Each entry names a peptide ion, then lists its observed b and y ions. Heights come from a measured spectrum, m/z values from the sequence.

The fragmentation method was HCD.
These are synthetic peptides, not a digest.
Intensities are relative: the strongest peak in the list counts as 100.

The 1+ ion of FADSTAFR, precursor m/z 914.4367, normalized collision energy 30
175.119 34 y1
219.113 13 b2
334.140 11 b3
393.224 6 y3
581.304 100 y5
593.257 7 b6
767.368 5 y7

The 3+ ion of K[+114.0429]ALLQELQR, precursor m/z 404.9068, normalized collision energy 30
175.119 29 y1
208.634 4 y3^2
270.679 2 b4^2
303.178 32 y2
314.182 24 b2
416.262 53 y3
427.266 100 b3
540.350 37 b4
545.304 83 y4
668.409 7 b5
673.363 40 y5
786.447 9 y6
797.452 6 b6

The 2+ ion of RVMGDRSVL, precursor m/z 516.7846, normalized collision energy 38
132.102 39 y1
231.170 6 y2
256.177 8 b2
358.187 87 b6^2
387.217 24 b3
401.703 40 b7^2
444.239 6 b4
451.237 31 b8^2
474.303 56 y4
559.266 100 b5
589.330 8 y5
646.352 27 y6
777.392 87 y7
876.461 68 y8

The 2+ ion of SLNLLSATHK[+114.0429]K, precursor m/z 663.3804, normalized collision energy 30
147.113 6 y1
201.123 21 b2
315.166 52 b3
389.251 15 y2
393.217 3 y6^2
428.250 29 b4
449.759 5 y7^2
506.301 6 y8^2
526.310 12 y3
541.334 6 b5
563.322 29 y9^2
619.864 3 y10^2
627.357 13 y4
628.366 5 b6
698.394 20 y5
699.404 4 b7
785.426 100 y6
898.510 70 y7
1011.595 20 y8
1125.637 19 y9

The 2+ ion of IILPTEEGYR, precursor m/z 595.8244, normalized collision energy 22
227.175 77 b2
340.259 32 b3
426.198 37 y7^2
482.740 70 y8^2
524.246 2 y4
754.337 3 y6
851.389 100 y7
964.473 43 y8
1077.557 2 y9

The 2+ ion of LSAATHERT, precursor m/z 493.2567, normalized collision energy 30
120.066 11 y1
201.123 27 b2
271.638 9 y4^2
272.160 9 b3
276.167 8 y2
322.162 20 y5^2
343.198 6 b4
357.680 25 y6^2
393.199 58 y7^2
405.209 18 y3
433.728 8 b8^2
436.715 100 y8^2
444.245 1 b5
542.268 39 y4
581.304 2 b6
643.316 54 y5
710.347 1 b7
714.353 45 y6
785.390 55 y7
872.422 46 y8

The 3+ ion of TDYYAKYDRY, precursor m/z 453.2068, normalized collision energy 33
182.081 17 y1
217.082 18 b2
338.182 27 y2
372.687 13 y5^2
380.145 4 b3
408.206 23 y6^2
453.209 36 y3
489.738 45 y7^2
571.269 20 y8^2
616.273 76 y4
628.783 24 y9^2
744.367 57 y5
815.405 100 y6
978.468 33 y7

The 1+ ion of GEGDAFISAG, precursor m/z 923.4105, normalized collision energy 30
187.071 39 b2
234.108 36 y3
244.093 56 b3
347.193 19 y4
359.120 76 b4
430.157 63 b5
577.225 100 b6
690.309 38 b7

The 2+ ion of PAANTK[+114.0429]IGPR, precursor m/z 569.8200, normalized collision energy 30
169.097 57 b2
175.119 5 y1
240.134 31 b3
272.172 15 y2
329.193 45 y3
354.177 11 b4
393.235 4 y6^2
442.277 32 y4
450.257 7 y7^2
485.775 11 y8^2
521.294 15 y9^2
684.415 21 y5
697.363 9 b6
785.463 35 y6
810.447 15 b7
867.468 3 b8
899.506 56 y7
970.543 100 y8
1041.580 52 y9

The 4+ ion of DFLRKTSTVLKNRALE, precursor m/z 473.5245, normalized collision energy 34
148.060 58 y1
261.145 8 y2
263.103 20 b2
266.648 1 b4^2
350.198 7 b9^3
365.714 16 y6^2
376.187 1 b3
381.219 12 b6^2
411.238 2 y11^3
422.256 22 y7^2
424.735 2 b7^2
471.790 12 y8^2
475.259 7 b8^2
488.283 11 y4
505.970 17 y13^3
520.639 12 b13^3
522.314 14 y9^2
524.793 7 b9^2
543.665 100 y14^3
565.830 25 y10^2
581.335 4 b10^2
582.012 10 b15^3
592.688 18 y15^3
602.326 81 y5
616.354 9 y11^2
660.383 12 b5
680.401 4 y12^2
730.421 45 y6
761.430 2 b6
780.454 1 b13^2
815.973 2 b14^2
843.505 22 y7
848.462 2 b7
942.573 2 y8
949.510 1 b8
1048.579 3 b9

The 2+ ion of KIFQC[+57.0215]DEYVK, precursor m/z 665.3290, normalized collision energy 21
147.113 45 y1
242.186 26 b2
246.181 18 y2
389.255 8 b3
409.245 12 y3
517.313 4 b4
538.287 32 y4
542.742 6 b8^2
544.740 11 y8^2
601.282 10 y9^2
653.314 4 y5
677.344 6 b5
792.371 34 b6
813.345 12 y6
921.413 21 b7
941.403 15 y7
1084.477 34 b8
1088.472 100 y8
1183.545 56 b9
1201.556 40 y9

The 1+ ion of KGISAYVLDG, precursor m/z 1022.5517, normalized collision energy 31
186.124 3 b2
299.208 21 b3
304.150 3 y3
386.240 17 b4
457.277 49 b5
620.340 70 b6
719.409 100 b7
832.493 49 b8
947.520 45 b9